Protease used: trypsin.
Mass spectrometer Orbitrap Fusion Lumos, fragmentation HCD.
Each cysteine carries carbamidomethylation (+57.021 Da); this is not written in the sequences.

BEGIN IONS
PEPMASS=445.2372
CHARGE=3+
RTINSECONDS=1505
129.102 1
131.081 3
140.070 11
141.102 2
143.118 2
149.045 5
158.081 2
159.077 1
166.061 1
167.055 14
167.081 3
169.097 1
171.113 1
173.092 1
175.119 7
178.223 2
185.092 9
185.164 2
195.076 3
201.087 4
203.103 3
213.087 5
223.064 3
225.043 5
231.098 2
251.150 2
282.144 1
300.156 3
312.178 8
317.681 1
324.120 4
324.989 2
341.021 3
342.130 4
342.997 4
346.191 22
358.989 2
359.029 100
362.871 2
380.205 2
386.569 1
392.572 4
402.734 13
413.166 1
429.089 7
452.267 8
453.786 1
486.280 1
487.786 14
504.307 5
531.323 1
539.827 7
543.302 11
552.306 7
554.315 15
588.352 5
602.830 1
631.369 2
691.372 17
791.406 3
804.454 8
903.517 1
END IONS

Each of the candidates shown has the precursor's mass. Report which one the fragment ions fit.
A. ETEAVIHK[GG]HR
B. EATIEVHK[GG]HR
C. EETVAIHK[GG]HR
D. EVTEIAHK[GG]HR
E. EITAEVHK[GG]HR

Answer: A
Matching the b and y ions to the spectrum gives 12 for A, 7 for B, 9 for C, 6 for D and 6 for E.

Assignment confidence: almost certain, 99%
Interpreted peaks:
175.119: y(1) +R
312.178: y(2) +H
554.315: y(3) +K[GG]
691.372: y(4) +H
346.191: y(4)++
804.454: y(5) +I
402.734: y(5)++
452.267: y(6)++ +V
487.786: y(7)++ +A
552.306: y(8)++ +E
602.830: y(9)++ +T
231.098: b(2) +ET
543.302: y(8)-H2O++
213.087: b(2)-H2O
342.130: b(3)-H2O
413.166: b(4)-H2O
203.103: a(2)
282.144: internal EAV-H2O
300.156: internal EAV